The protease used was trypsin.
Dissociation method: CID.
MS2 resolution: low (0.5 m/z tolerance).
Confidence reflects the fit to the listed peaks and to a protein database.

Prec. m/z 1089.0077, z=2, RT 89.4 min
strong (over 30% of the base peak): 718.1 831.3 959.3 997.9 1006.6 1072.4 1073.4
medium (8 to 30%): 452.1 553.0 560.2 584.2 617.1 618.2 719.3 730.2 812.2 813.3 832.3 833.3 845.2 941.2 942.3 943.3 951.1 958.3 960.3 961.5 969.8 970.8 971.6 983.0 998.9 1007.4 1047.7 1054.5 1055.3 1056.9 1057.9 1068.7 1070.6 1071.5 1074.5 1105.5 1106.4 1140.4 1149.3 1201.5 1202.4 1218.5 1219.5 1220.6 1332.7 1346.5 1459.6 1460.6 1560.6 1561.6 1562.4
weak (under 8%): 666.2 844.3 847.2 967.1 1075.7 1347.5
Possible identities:
* [+57.0215]-GEELDEDLFLQLTGGHEAF [medium]
Peak assignments: 560.2 (y5), 617.1 (y6), 718.1 (y7), 831.3 (y8), 959.3 (y9), 1072.4 (y10), 1219.5 (y11), 1332.7 (y12), 730.2 (b6), 845.2 (b7), 958.3 (b8), 1105.5 (b9), 1218.5 (b10), 1346.5 (b11), 1459.6 (b12), 1560.6 (b13), 1006.6 (b18^2+), 1201.5 (y11-H2O), 1202.4 (y11-NH3), 618.2 (y6 13C), 719.3 (y7 13C), 832.3 (y8 13C), 960.3 (y9 13C), 1073.4 (y10 13C), 1220.6 (y11 13C), 1347.5 (b11 13C), 1460.6 (b12 13C), 1561.6 (b13 13C)